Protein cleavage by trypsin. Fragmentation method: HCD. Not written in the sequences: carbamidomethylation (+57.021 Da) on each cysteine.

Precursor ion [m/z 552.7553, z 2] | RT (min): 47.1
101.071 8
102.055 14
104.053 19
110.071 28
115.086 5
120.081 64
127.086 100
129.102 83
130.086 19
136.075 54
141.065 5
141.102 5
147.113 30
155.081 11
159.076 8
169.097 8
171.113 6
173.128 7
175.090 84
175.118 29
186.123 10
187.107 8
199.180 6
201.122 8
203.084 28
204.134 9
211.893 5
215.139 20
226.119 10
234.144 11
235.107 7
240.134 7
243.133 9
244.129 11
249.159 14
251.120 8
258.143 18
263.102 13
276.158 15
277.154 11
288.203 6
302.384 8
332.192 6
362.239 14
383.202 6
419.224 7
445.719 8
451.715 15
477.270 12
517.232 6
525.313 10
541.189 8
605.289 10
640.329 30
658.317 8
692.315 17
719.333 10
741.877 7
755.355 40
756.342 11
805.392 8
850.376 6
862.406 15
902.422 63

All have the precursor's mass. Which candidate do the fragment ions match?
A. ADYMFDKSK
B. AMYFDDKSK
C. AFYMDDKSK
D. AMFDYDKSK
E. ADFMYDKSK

AMFDYDKSK, candidate D.

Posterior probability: 99%
Identified fragments: 147.113 y1 +K; 234.144 y2 +S; 362.239 y3 +K; 477.270 y4 +D; 640.329 y5 +Y; 755.355 y6 +D; 902.422 y7 +F; 451.715 y7++; 517.232 y8++ +M; 203.084 b2 +AM; 129.102 y1-H2O; 130.086 y1-NH3; 175.090 a2; 235.107 internal FD-CO; 244.129 internal DK; 263.102 internal FD; 541.189 internal FDYD; 104.053 imm(M); 120.081 imm(F); 136.075 imm(Y)